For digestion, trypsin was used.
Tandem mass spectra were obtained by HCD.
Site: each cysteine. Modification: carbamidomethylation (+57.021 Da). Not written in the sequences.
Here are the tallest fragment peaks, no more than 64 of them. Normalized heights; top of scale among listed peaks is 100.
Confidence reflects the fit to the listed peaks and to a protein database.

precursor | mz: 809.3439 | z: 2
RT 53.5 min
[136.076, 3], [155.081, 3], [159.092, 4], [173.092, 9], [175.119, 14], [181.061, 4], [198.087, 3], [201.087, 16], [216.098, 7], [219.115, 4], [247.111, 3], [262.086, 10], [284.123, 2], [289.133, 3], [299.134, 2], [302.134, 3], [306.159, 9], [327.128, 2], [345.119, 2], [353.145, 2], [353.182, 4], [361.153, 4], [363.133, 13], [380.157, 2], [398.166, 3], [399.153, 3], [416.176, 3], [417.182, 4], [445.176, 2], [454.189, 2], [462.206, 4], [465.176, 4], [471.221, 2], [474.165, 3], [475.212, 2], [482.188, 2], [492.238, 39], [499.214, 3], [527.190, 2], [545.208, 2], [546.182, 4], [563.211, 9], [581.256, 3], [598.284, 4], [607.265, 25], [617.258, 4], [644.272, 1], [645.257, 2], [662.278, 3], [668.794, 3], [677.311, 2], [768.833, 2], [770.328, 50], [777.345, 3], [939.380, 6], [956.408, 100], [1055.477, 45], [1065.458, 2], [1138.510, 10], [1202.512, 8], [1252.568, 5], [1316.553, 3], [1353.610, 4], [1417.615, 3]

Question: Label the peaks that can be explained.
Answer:
| m/z | ion |
|---|---|
| 175.12 | y1 +R |
| 306.16 | y2 +M |
| 492.24 | y3 +W |
| 607.27 | y4 +D |
| 770.33 | y5 +Y |
| 956.41 | y6 +W |
| 1055.48 | y7 +V |
| 1202.51 | y8 +M[Oxidation] |
| 1316.55 | y9 +N |
| 1417.62 | y10 +T |
| 201.09 | b2 +AE |
| 302.13 | b3 +T |
| 416.18 | b4 +N |
| 563.21 | b5 +M[Oxidation] |
| 662.28 | b6 +V |
| 289.13 | y2-NH3 |
| 475.21 | y3-NH3 |
| 939.38 | y6-NH3 |
| 1138.51 | y8-CH4SO |
| 1353.61 | y10-CH4SO |
| 284.12 | b3-H2O |
| 398.17 | b4-H2O |
| 399.15 | b4-NH3 |
| 499.21 | b5-CH4SO |
| 546.18 | b5-NH3 |
| 598.28 | b6-CH4SO |
| 644.27 | b6-H2O |
| 645.26 | b6-NH3 |
| 173.09 | a2 |
| 777.35 | precursor-CH4SO 2+ |
| 198.09 | internal-TN-H2O |
| 216.10 | internal-TN |
| 219.12 | internal-M[Oxidation]V-CO |
| 247.11 | internal-M[Oxidation]V |
| 262.09 | internal-NM[Oxidation] |
| 361.15 | internal-NM[Oxidation]V |
| 363.13 | internal-TNM[Oxidation] |
| 465.18 | internal-WYD |
| 136.08 | imm. Y |
| 159.09 | imm. W |

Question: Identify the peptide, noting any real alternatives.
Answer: AETNM[Oxidation]VWYDWMR
Chance of being right: 99%
Other contenders: n/a

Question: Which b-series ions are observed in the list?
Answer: b2, b3, b4, b5 and b6.